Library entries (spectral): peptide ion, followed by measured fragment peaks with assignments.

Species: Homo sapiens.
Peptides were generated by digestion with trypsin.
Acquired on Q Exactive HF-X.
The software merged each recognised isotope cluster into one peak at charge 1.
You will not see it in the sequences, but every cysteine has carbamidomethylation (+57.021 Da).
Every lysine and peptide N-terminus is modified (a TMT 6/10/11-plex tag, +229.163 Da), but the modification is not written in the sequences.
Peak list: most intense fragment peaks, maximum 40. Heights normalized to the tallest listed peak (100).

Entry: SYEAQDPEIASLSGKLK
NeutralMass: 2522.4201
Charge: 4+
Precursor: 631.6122
mz: [101.071, 102.055, 110.071, 120.081, 136.076, 175.119, 199.108, 227.103, 230.171, 248.181, 317.203, 340.188, 342.130, 376.277, 480.267, 489.361, 507.350, 581.315, 609.310, 680.347, 808.406, 871.395, 903.641, 922.543, 923.434, 990.674, 1002.567, 1035.672, 1090.705, 1099.507, 1103.759, 1149.529, 1186.689, 1190.791, 1261.830, 1285.759, 1374.913, 1503.956, 1601.009, 1658.045]
relInt: [16, 15, 24, 15, 12, 15, 28, 62, 91, 11, 17, 12, 14, 38, 22, 17, 20, 12, 80, 40, 26, 33, 32, 12, 85, 78, 12, 13, 70, 13, 28, 21, 10, 86, 100, 11, 46, 15, 21, 22]
assignment: ["immonium Q", "immonium E", null, null, "immonium Y", null, "int(PE-28)", "int(PE)", "whole tag", null, "b1", "int(PEI)", "int(DPE)", "y1", "b2", "y2", null, "a3", "b3", "b4", "b5", null, "y4", "y13^2+", "b6", "y5", null, null, null, null, "y6", "b8", null, "y7", "y8", null, "y9", "y10", "y11", null]
Match confidence: high

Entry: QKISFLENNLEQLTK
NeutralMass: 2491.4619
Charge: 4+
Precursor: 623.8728
mz: [101.071, 102.055, 110.072, 120.081, 230.171, 240.099, 243.135, 263.140, 376.277, 477.325, 590.409, 700.458, 701.445, 715.489, 718.469, 800.578, 828.573, 847.511, 897.595, 915.606, 1034.679, 1044.666, 1062.675, 1147.763, 1175.759, 1259.696, 1276.806, 1304.802, 1390.850, 1418.846, 1487.872, 1504.894, 1515.862, 1532.888, 1600.957, 1628.951, 1645.974, 1713.998, 1775.017, 1870.127]
relInt: [9, 11, 6, 11, 32, 7, 5, 5, 47, 85, 34, 11, 10, 10, 19, 6, 13, 13, 7, 35, 27, 6, 75, 15, 65, 7, 13, 83, 9, 93, 10, 18, 27, 100, 6, 6, 15, 5, 6, 14]
assignment: ["immonium Q", "immonium E", null, "immonium F", "whole tag", null, "int(LE)", null, "y1", "y2", "y3", "y4-18", "y4-17", "b2", "y4", "a3", "b3", "y5", "b4-18", "b4", "a5", "b5-18", "b5", "a6", "b6", null, "a7", "b7", "a8", "b8", null, "a9", "b9-17", "b9", null, "b10-17", "b10", null, "b11", null]
Match confidence: high